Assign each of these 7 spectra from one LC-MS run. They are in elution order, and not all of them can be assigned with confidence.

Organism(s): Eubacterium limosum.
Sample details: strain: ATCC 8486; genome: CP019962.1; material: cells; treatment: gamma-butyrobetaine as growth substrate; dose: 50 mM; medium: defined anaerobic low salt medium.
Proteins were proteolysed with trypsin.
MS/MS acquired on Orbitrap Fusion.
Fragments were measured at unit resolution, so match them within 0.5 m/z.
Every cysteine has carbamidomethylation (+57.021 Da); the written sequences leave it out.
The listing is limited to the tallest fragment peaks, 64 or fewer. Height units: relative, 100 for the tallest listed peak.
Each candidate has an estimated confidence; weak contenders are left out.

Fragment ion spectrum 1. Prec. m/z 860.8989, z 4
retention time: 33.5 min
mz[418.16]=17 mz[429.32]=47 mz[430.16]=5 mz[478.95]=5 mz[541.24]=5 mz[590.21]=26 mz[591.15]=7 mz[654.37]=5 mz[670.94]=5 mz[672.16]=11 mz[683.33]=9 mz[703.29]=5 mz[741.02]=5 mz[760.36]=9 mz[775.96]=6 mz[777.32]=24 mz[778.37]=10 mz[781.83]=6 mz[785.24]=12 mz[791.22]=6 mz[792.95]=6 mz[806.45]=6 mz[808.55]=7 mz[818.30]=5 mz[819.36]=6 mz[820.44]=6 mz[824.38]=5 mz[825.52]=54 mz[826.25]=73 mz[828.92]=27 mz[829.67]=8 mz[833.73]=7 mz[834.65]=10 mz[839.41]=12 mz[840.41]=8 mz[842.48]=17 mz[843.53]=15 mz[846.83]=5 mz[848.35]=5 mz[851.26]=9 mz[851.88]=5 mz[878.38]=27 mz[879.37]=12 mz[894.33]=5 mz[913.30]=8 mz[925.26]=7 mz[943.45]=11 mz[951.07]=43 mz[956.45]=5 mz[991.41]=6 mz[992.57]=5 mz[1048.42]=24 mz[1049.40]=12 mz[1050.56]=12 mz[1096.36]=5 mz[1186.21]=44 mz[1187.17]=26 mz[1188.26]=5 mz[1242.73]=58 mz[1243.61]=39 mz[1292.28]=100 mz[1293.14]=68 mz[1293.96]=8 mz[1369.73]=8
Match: HPEVPIYCACIDEGLNDHSYIVPGLGDAGDR as its M+1 isotope
ID confidence: 90%
Annotation:
mz[418.16]=17 [y4] mz[429.32]=47 [y9^2] mz[430.16]=5 [unassigned] mz[478.95]=5 [y10^2] mz[541.24]=5 [unassigned] mz[590.21]=26 [y6] mz[591.15]=7 [y6 13C] mz[654.37]=5 [unassigned] mz[670.94]=5 [b11^2] mz[672.16]=11 [unassigned] mz[683.33]=9 [unassigned] mz[703.29]=5 [y7] mz[741.02]=5 [unassigned] mz[760.36]=9 [y8] mz[775.96]=6 [unassigned] mz[777.32]=24 [unassigned] mz[778.37]=10 [unassigned] mz[781.83]=6 [unassigned] mz[785.24]=12 [unassigned] mz[791.22]=6 [unassigned] mz[792.95]=6 [b13^2] mz[806.45]=6 [unassigned] mz[808.55]=7 [unassigned] mz[818.30]=5 [unassigned] mz[819.36]=6 [unassigned] mz[820.44]=6 [unassigned] mz[824.38]=5 [unassigned] mz[825.52]=54 [unassigned] mz[826.25]=73 [unassigned] mz[828.92]=27 [b21^3] mz[829.67]=8 [unassigned] mz[833.73]=7 [unassigned] mz[834.65]=10 [unassigned] mz[839.41]=12 [y9-H2O] mz[840.41]=8 [unassigned] mz[842.48]=17 [unassigned] mz[843.53]=15 [unassigned] mz[846.83]=5 [unassigned] mz[848.35]=5 [unassigned] mz[851.26]=9 [unassigned] mz[851.88]=5 [unassigned] mz[878.38]=27 [b15^2] mz[879.37]=12 [unassigned] mz[894.33]=5 [unassigned] mz[913.30]=8 [b24^3] mz[925.26]=7 [unassigned] mz[943.45]=11 [unassigned] mz[951.07]=43 [b25^3] mz[956.45]=5 [y10] mz[991.41]=6 [unassigned] mz[992.57]=5 [unassigned] mz[1048.42]=24 [unassigned] mz[1049.40]=12 [unassigned] mz[1050.56]=12 [unassigned] mz[1096.36]=5 [unassigned] mz[1186.21]=44 [b20^2] mz[1187.17]=26 [unassigned] mz[1188.26]=5 [unassigned] mz[1242.73]=58 [b21^2] mz[1243.61]=39 [unassigned] mz[1292.28]=100 [b22^2] mz[1293.14]=68 [unassigned] mz[1293.96]=8 [unassigned] mz[1369.73]=8 [unassigned]

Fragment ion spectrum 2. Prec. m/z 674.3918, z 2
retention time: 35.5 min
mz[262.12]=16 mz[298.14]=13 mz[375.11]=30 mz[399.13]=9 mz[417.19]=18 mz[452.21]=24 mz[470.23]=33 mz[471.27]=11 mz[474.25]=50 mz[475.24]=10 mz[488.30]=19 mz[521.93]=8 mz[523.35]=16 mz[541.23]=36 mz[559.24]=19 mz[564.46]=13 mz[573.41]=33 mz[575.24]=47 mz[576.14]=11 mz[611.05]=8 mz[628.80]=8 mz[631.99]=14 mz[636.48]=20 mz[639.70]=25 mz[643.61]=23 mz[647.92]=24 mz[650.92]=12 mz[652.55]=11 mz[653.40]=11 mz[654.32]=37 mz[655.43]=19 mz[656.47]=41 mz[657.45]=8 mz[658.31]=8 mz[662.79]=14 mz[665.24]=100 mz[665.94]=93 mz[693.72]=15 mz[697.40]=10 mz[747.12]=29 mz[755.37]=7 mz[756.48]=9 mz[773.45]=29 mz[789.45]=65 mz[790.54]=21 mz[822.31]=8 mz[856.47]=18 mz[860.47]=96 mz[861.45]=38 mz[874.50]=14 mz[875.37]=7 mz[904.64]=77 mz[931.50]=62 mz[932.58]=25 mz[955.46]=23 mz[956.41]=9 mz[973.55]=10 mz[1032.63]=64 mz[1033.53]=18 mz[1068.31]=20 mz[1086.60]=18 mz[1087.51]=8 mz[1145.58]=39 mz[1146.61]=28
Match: TTLTAAITTVLN[Deamidated]K
ID confidence: 99%
Annotation:
mz[262.12]=16 [y2] mz[298.14]=13 [b3-H2O] mz[375.11]=30 [y3] mz[399.13]=9 [b4-H2O] mz[417.19]=18 [b4] mz[452.21]=24 [unassigned] mz[470.23]=33 [b5-H2O] mz[471.27]=11 [b5-H2O 13C] mz[474.25]=50 [y4] mz[475.24]=10 [y4 13C] mz[488.30]=19 [b5] mz[521.93]=8 [unassigned] mz[523.35]=16 [unassigned] mz[541.23]=36 [b6-H2O] mz[559.24]=19 [b6] mz[564.46]=13 [unassigned] mz[573.41]=33 [y11^2] mz[575.24]=47 [y5] mz[576.14]=11 [y5 13C] mz[611.05]=8 [unassigned] mz[628.80]=8 [unassigned] mz[631.99]=14 [unassigned] mz[636.48]=20 [unassigned] mz[639.70]=25 [unassigned] mz[643.61]=23 [unassigned] mz[647.92]=24 [unassigned] mz[650.92]=12 [unassigned] mz[652.55]=11 [unassigned] mz[653.40]=11 [unassigned] mz[654.32]=37 [b7-H2O] mz[655.43]=19 [b7-H2O 13C] mz[656.47]=41 [unassigned] mz[657.45]=8 [unassigned] mz[658.31]=8 [y6-H2O] mz[662.79]=14 [unassigned] mz[665.24]=100 [precursor-H2O^2] mz[665.94]=93 [unassigned] mz[693.72]=15 [unassigned] mz[697.40]=10 [unassigned] mz[747.12]=29 [unassigned] mz[755.37]=7 [b8-H2O] mz[756.48]=9 [unassigned] mz[773.45]=29 [b8] mz[789.45]=65 [y7] mz[790.54]=21 [y7 13C] mz[822.31]=8 [unassigned] mz[856.47]=18 [b9-H2O] mz[860.47]=96 [y8] mz[861.45]=38 [y8 13C] mz[874.50]=14 [b9] mz[875.37]=7 [b9 13C] mz[904.64]=77 [unassigned] mz[931.50]=62 [y9] mz[932.58]=25 [y9 13C] mz[955.46]=23 [b10-H2O] mz[956.41]=9 [b10-H2O 13C] mz[973.55]=10 [b10] mz[1032.63]=64 [y10] mz[1033.53]=18 [y10 13C] mz[1068.31]=20 [unassigned] mz[1086.60]=18 [b11] mz[1087.51]=8 [b11 13C] mz[1145.58]=39 [y11] mz[1146.61]=28 [y11 13C]

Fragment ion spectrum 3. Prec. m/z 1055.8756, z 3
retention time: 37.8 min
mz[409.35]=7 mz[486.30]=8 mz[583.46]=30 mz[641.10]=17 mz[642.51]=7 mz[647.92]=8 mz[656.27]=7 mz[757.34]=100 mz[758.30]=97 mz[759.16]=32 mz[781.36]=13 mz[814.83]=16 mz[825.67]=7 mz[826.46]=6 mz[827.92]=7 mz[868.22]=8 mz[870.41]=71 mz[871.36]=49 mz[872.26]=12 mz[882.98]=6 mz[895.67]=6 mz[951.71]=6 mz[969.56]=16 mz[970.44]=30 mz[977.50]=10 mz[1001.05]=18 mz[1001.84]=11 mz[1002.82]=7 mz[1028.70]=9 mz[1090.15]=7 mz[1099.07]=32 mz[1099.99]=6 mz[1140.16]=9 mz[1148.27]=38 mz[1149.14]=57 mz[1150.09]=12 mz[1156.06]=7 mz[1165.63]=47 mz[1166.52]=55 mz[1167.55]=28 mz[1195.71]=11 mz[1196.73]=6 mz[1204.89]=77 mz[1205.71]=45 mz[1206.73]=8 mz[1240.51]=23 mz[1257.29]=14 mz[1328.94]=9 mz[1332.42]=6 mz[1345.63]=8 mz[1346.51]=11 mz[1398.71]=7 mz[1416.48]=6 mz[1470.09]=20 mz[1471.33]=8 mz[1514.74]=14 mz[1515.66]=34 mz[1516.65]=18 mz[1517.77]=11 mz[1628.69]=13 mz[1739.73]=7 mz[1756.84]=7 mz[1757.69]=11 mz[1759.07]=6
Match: IIGIDLGTTN[Deamidated]SCVAVLEGGEPVVIPNAEGNR
ID confidence: 70%
Annotation:
mz[409.35]=7 [unassigned] mz[486.30]=8 [unassigned] mz[583.46]=30 [y11^2] mz[641.10]=17 [unassigned] mz[642.51]=7 [unassigned] mz[647.92]=8 [y12^2] mz[656.27]=7 [unassigned] mz[757.34]=100 [y7] mz[758.30]=97 [unassigned] mz[759.16]=32 [unassigned] mz[781.36]=13 [unassigned] mz[814.83]=16 [b16^2] mz[825.67]=7 [unassigned] mz[826.46]=6 [unassigned] mz[827.92]=7 [unassigned] mz[868.22]=8 [unassigned] mz[870.41]=71 [y8] mz[871.36]=49 [y8 13C] mz[872.26]=12 [unassigned] mz[882.98]=6 [unassigned] mz[895.67]=6 [unassigned] mz[951.71]=6 [unassigned] mz[969.56]=16 [y9] mz[970.44]=30 [unassigned] mz[977.50]=10 [unassigned] mz[1001.05]=18 [b20^2] mz[1001.84]=11 [unassigned] mz[1002.82]=7 [unassigned] mz[1028.70]=9 [unassigned] mz[1090.15]=7 [b22-H2O^2] mz[1099.07]=32 [b22^2] mz[1099.99]=6 [unassigned] mz[1140.16]=9 [unassigned] mz[1148.27]=38 [b23^2] mz[1149.14]=57 [unassigned] mz[1150.09]=12 [unassigned] mz[1156.06]=7 [unassigned] mz[1165.63]=47 [y11] mz[1166.52]=55 [unassigned] mz[1167.55]=28 [unassigned] mz[1195.71]=11 [unassigned] mz[1196.73]=6 [unassigned] mz[1204.89]=77 [b24^2] mz[1205.71]=45 [unassigned] mz[1206.73]=8 [unassigned] mz[1240.51]=23 [unassigned] mz[1257.29]=14 [unassigned] mz[1328.94]=9 [unassigned] mz[1332.42]=6 [unassigned] mz[1345.63]=8 [b13] mz[1346.51]=11 [b27^2] mz[1398.71]=7 [b14-H2O] mz[1416.48]=6 [unassigned] mz[1470.09]=20 [y29^2] mz[1471.33]=8 [unassigned] mz[1514.74]=14 [unassigned] mz[1515.66]=34 [b15] mz[1516.65]=18 [b15 13C] mz[1517.77]=11 [unassigned] mz[1628.69]=13 [unassigned] mz[1739.73]=7 [unassigned] mz[1756.84]=7 [unassigned] mz[1757.69]=11 [unassigned] mz[1759.07]=6 [unassigned]

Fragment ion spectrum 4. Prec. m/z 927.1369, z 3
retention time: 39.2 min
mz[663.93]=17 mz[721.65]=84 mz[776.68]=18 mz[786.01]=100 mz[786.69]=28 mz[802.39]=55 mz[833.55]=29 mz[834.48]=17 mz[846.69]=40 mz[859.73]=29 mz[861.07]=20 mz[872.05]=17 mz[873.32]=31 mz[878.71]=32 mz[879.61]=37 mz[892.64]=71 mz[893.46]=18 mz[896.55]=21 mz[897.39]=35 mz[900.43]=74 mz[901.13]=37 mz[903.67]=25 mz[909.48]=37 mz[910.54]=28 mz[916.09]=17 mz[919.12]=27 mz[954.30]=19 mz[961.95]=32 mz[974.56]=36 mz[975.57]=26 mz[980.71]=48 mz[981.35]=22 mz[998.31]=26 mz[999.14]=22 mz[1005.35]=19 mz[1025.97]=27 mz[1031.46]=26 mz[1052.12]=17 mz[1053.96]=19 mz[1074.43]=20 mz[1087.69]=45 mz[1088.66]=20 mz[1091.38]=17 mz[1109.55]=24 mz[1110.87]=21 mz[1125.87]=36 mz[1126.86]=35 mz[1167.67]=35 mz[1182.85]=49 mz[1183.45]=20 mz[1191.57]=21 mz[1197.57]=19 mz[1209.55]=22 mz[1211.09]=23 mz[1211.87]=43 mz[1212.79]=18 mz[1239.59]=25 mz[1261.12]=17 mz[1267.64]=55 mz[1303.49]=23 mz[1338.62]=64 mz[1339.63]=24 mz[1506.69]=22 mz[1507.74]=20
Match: ITYGDYAIQALEPAWITAN[Deamidated]QIEAAR
ID confidence: 70%
Alternative assignments: ITYGDYAIQALEPAWITANQ[Deamidated]IEAAR, probability 20%
These differ only in where the modification sits.
Annotation, assuming the first:
mz[663.93]=17 [unassigned] mz[721.65]=84 [y13^2] mz[776.68]=18 [unassigned] mz[786.01]=100 [y14^2] mz[786.69]=28 [unassigned] mz[802.39]=55 [y7] mz[833.55]=29 [unassigned] mz[834.48]=17 [unassigned] mz[846.69]=40 [b15^2] mz[859.73]=29 [unassigned] mz[861.07]=20 [unassigned] mz[872.05]=17 [unassigned] mz[873.32]=31 [y8] mz[878.71]=32 [unassigned] mz[879.61]=37 [unassigned] mz[892.64]=71 [unassigned] mz[893.46]=18 [unassigned] mz[896.55]=21 [unassigned] mz[897.39]=35 [b8] mz[900.43]=74 [unassigned] mz[901.13]=37 [unassigned] mz[903.67]=25 [b16^2] mz[909.48]=37 [unassigned] mz[910.54]=28 [unassigned] mz[916.09]=17 [unassigned] mz[919.12]=27 [unassigned] mz[954.30]=19 [b17^2] mz[961.95]=32 [unassigned] mz[974.56]=36 [y9] mz[975.57]=26 [y9 13C] mz[980.71]=48 [b18-H2O^2] mz[981.35]=22 [unassigned] mz[998.31]=26 [unassigned] mz[999.14]=22 [unassigned] mz[1005.35]=19 [unassigned] mz[1025.97]=27 [unassigned] mz[1031.46]=26 [unassigned] mz[1052.12]=17 [unassigned] mz[1053.96]=19 [unassigned] mz[1074.43]=20 [unassigned] mz[1087.69]=45 [y10] mz[1088.66]=20 [y10 13C] mz[1091.38]=17 [unassigned] mz[1109.55]=24 [unassigned] mz[1110.87]=21 [unassigned] mz[1125.87]=36 [unassigned] mz[1126.86]=35 [unassigned] mz[1167.67]=35 [b21^2] mz[1182.85]=49 [unassigned] mz[1183.45]=20 [unassigned] mz[1191.57]=21 [b11-H2O] mz[1197.57]=19 [unassigned] mz[1209.55]=22 [b11] mz[1211.09]=23 [unassigned] mz[1211.87]=43 [unassigned] mz[1212.79]=18 [unassigned] mz[1239.59]=25 [unassigned] mz[1261.12]=17 [unassigned] mz[1267.64]=55 [b23^2] mz[1303.49]=23 [b24^2] mz[1338.62]=64 [b12] mz[1339.63]=24 [b12 13C] mz[1506.69]=22 [b14] mz[1507.74]=20 [b14 13C]

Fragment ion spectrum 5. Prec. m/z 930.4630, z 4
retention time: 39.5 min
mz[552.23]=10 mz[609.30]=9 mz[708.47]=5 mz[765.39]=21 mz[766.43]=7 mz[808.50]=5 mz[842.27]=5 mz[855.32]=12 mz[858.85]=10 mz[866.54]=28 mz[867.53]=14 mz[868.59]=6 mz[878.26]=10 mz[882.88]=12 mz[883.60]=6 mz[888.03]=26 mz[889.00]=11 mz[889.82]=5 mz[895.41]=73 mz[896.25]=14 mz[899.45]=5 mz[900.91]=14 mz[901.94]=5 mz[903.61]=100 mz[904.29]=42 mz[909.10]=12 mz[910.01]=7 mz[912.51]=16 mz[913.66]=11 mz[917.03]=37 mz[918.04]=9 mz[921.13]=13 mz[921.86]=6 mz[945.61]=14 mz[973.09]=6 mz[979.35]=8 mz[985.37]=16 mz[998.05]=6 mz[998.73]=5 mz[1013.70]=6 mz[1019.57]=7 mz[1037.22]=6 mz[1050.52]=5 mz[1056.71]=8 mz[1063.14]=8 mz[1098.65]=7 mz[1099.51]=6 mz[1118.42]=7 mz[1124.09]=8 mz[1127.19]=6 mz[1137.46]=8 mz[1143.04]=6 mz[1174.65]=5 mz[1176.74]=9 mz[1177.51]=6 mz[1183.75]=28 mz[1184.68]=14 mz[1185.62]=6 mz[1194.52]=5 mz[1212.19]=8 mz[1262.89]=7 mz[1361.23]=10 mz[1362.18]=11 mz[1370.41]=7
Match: ATTGPEIWEDTDGKVDYFVAGIGTGGTITGVGEYLK as its M+1 isotope
ID confidence: 90%
Annotation:
mz[552.23]=10 [y4] mz[609.30]=9 [y5] mz[708.47]=5 [y6] mz[765.39]=21 [y7] mz[766.43]=7 [y7 13C] mz[808.50]=5 [unassigned] mz[842.27]=5 [unassigned] mz[855.32]=12 [unassigned] mz[858.85]=10 [b16^2] mz[866.54]=28 [y8] mz[867.53]=14 [y8 13C] mz[868.59]=6 [unassigned] mz[878.26]=10 [unassigned] mz[882.88]=12 [unassigned] mz[883.60]=6 [unassigned] mz[888.03]=26 [unassigned] mz[889.00]=11 [unassigned] mz[889.82]=5 [unassigned] mz[895.41]=73 [unassigned] mz[896.25]=14 [unassigned] mz[899.45]=5 [unassigned] mz[900.91]=14 [unassigned] mz[901.94]=5 [unassigned] mz[903.61]=100 [unassigned] mz[904.29]=42 [unassigned] mz[909.10]=12 [unassigned] mz[910.01]=7 [unassigned] mz[912.51]=16 [unassigned] mz[913.66]=11 [unassigned] mz[917.03]=37 [unassigned] mz[918.04]=9 [unassigned] mz[921.13]=13 [unassigned] mz[921.86]=6 [unassigned] mz[945.61]=14 [unassigned] mz[973.09]=6 [unassigned] mz[979.35]=8 [y9] mz[985.37]=16 [b9] mz[998.05]=6 [unassigned] mz[998.73]=5 [unassigned] mz[1013.70]=6 [b18^2] mz[1019.57]=7 [unassigned] mz[1037.22]=6 [unassigned] mz[1050.52]=5 [unassigned] mz[1056.71]=8 [unassigned] mz[1063.14]=8 [b19^2] mz[1098.65]=7 [b20^2] mz[1099.51]=6 [unassigned] mz[1118.42]=7 [unassigned] mz[1124.09]=8 [unassigned] mz[1127.19]=6 [b21^2] mz[1137.46]=8 [y11] mz[1143.04]=6 [unassigned] mz[1174.65]=5 [unassigned] mz[1176.74]=9 [y12-H2O or y34-H2O^3] mz[1177.51]=6 [unassigned] mz[1183.75]=28 [b22^2] mz[1184.68]=14 [unassigned] mz[1185.62]=6 [unassigned] mz[1194.52]=5 [y12] mz[1212.19]=8 [b23^2] mz[1262.89]=7 [unassigned] mz[1361.23]=10 [b27-H2O^2] mz[1362.18]=11 [unassigned] mz[1370.41]=7 [b27^2]

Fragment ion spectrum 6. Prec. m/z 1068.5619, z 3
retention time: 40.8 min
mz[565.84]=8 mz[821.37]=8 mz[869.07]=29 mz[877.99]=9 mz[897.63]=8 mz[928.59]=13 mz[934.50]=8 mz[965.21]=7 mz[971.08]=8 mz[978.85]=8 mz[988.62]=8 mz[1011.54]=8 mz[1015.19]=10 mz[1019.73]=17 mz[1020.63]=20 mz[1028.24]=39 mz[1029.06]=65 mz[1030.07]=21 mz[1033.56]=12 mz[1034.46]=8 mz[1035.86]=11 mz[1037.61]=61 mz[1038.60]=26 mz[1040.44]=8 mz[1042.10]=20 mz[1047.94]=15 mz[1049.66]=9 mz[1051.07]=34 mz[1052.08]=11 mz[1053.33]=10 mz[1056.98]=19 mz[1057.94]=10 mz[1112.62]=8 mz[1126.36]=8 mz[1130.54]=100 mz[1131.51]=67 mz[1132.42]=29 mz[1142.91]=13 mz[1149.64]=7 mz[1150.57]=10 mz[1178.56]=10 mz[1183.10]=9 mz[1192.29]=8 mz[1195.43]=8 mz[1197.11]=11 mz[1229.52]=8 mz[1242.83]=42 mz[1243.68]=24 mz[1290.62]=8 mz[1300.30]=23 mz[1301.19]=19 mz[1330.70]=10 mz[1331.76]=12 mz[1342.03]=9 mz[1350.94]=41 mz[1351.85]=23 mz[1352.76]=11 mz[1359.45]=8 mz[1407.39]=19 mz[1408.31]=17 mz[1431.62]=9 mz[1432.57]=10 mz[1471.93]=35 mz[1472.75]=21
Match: NFEITDPESLDILKEETVPVLFN[Deamidated]ALVEK
ID confidence: 85%
Annotation:
mz[565.84]=8 [y10^2] mz[821.37]=8 [y7] mz[869.07]=29 [unassigned] mz[877.99]=9 [unassigned] mz[897.63]=8 [unassigned] mz[928.59]=13 [b16-H2O^2 or b8-H2O] mz[934.50]=8 [y8] mz[965.21]=7 [unassigned] mz[971.08]=8 [unassigned] mz[978.85]=8 [unassigned] mz[988.62]=8 [unassigned] mz[1011.54]=8 [unassigned] mz[1015.19]=10 [unassigned] mz[1019.73]=17 [unassigned] mz[1020.63]=20 [unassigned] mz[1028.24]=39 [unassigned] mz[1029.06]=65 [unassigned] mz[1030.07]=21 [unassigned] mz[1033.56]=12 [y9 or b9] mz[1034.46]=8 [unassigned] mz[1035.86]=11 [unassigned] mz[1037.61]=61 [b18^2] mz[1038.60]=26 [unassigned] mz[1040.44]=8 [unassigned] mz[1042.10]=20 [unassigned] mz[1047.94]=15 [unassigned] mz[1049.66]=9 [unassigned] mz[1051.07]=34 [unassigned] mz[1052.08]=11 [unassigned] mz[1053.33]=10 [unassigned] mz[1056.98]=19 [unassigned] mz[1057.94]=10 [unassigned] mz[1112.62]=8 [y10-H2O] mz[1126.36]=8 [unassigned] mz[1130.54]=100 [y10] mz[1131.51]=67 [y10 13C] mz[1132.42]=29 [unassigned] mz[1142.91]=13 [unassigned] mz[1149.64]=7 [unassigned] mz[1150.57]=10 [unassigned] mz[1178.56]=10 [unassigned] mz[1183.10]=9 [unassigned] mz[1192.29]=8 [b21^2] mz[1195.43]=8 [unassigned] mz[1197.11]=11 [unassigned] mz[1229.52]=8 [y11] mz[1242.83]=42 [y22^2] mz[1243.68]=24 [unassigned] mz[1290.62]=8 [unassigned] mz[1300.30]=23 [y23^2] mz[1301.19]=19 [unassigned] mz[1330.70]=10 [y12] mz[1331.76]=12 [unassigned] mz[1342.03]=9 [unassigned] mz[1350.94]=41 [y24^2] mz[1351.85]=23 [unassigned] mz[1352.76]=11 [unassigned] mz[1359.45]=8 [unassigned] mz[1407.39]=19 [y25^2] mz[1408.31]=17 [unassigned] mz[1431.62]=9 [unassigned] mz[1432.57]=10 [unassigned] mz[1471.93]=35 [y26^2] mz[1472.75]=21 [unassigned]

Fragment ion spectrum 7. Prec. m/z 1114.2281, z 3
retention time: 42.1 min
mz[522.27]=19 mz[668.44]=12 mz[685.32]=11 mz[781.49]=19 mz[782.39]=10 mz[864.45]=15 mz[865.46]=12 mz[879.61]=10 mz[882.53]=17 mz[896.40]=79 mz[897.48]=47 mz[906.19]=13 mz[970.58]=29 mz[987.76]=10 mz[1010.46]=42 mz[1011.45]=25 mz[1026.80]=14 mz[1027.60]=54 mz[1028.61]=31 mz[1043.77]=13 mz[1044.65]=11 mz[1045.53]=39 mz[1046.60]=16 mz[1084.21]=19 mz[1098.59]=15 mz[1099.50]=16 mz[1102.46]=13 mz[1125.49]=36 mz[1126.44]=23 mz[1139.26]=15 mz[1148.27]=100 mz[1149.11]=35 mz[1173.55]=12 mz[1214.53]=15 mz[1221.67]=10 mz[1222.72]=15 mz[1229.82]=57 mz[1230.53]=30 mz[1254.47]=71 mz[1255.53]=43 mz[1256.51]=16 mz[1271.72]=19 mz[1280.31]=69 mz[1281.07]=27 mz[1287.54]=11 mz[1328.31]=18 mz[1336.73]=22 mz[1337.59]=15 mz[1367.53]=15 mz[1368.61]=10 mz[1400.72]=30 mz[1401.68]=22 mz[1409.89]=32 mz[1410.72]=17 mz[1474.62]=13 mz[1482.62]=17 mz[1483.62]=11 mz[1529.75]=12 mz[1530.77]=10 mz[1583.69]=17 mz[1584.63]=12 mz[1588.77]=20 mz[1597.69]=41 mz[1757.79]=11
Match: IVNLDLLTYAGNLENLTDIEDNPNYEFVK as its M+1 isotope
ID confidence: 98%
Annotation:
mz[522.27]=19 [y4] mz[668.44]=12 [b6] mz[685.32]=11 [y5] mz[781.49]=19 [b7] mz[782.39]=10 [b7 13C] mz[864.45]=15 [b8-H2O] mz[865.46]=12 [unassigned] mz[879.61]=10 [unassigned] mz[882.53]=17 [b8] mz[896.40]=79 [y7] mz[897.48]=47 [y7 13C] mz[906.19]=13 [y15^2] mz[970.58]=29 [y16^2] mz[987.76]=10 [unassigned] mz[1010.46]=42 [y8] mz[1011.45]=25 [y8 13C] mz[1026.80]=14 [y17^2] mz[1027.60]=54 [unassigned] mz[1028.61]=31 [unassigned] mz[1043.77]=13 [b19^2] mz[1044.65]=11 [unassigned] mz[1045.53]=39 [b9] mz[1046.60]=16 [b9 13C] mz[1084.21]=19 [y18^2] mz[1098.59]=15 [b10-H2O] mz[1099.50]=16 [unassigned] mz[1102.46]=13 [unassigned] mz[1125.49]=36 [y9] mz[1126.44]=23 [y9 13C] mz[1139.26]=15 [unassigned] mz[1148.27]=100 [y20^2] mz[1149.11]=35 [unassigned] mz[1173.55]=12 [b11] mz[1214.53]=15 [unassigned] mz[1221.67]=10 [unassigned] mz[1222.72]=15 [b22^2] mz[1229.82]=57 [y21^2] mz[1230.53]=30 [unassigned] mz[1254.47]=71 [y10] mz[1255.53]=43 [y10 13C] mz[1256.51]=16 [unassigned] mz[1271.72]=19 [unassigned] mz[1280.31]=69 [y22^2] mz[1281.07]=27 [unassigned] mz[1287.54]=11 [b12] mz[1328.31]=18 [b24^2] mz[1336.73]=22 [y23^2] mz[1337.59]=15 [unassigned] mz[1367.53]=15 [y11] mz[1368.61]=10 [y11 13C] mz[1400.72]=30 [b13] mz[1401.68]=22 [b13 13C] mz[1409.89]=32 [b25^2] mz[1410.72]=17 [unassigned] mz[1474.62]=13 [b26^2] mz[1482.62]=17 [y12] mz[1483.62]=11 [y12 13C] mz[1529.75]=12 [b14] mz[1530.77]=10 [b14 13C] mz[1583.69]=17 [y13] mz[1584.63]=12 [y13 13C] mz[1588.77]=20 [unassigned] mz[1597.69]=41 [b28^2] mz[1757.79]=11 [unassigned]